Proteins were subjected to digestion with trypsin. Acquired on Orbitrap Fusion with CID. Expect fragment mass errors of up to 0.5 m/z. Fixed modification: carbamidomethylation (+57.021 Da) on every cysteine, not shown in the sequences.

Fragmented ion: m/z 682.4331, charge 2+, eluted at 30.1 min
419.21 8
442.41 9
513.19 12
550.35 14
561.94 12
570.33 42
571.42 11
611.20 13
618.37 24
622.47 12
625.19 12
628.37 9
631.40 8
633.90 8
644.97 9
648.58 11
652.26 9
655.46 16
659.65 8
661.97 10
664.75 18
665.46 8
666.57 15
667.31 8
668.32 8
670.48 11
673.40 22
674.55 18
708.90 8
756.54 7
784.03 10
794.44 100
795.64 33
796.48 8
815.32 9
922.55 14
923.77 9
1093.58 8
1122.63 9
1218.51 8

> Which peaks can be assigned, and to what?
y4+ = 513.19, y7+ +PAL = 794.44, y8+ +K = 922.55, y10+ +AE = 1122.63, y10++ = 561.94, y11++ +L = 618.37, b5+ = 570.33, b6+ +P = 667.31, p-H2O++ = 673.40, b5+ iso1 = 571.42, y7+ iso1 = 795.64

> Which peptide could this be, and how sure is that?
* KLAEKPALLQPR, near certain

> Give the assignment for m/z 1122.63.
m/z 1122.63 is due to y10+, that is, the last 10 residues (AEKPALLQPR), charge 1+.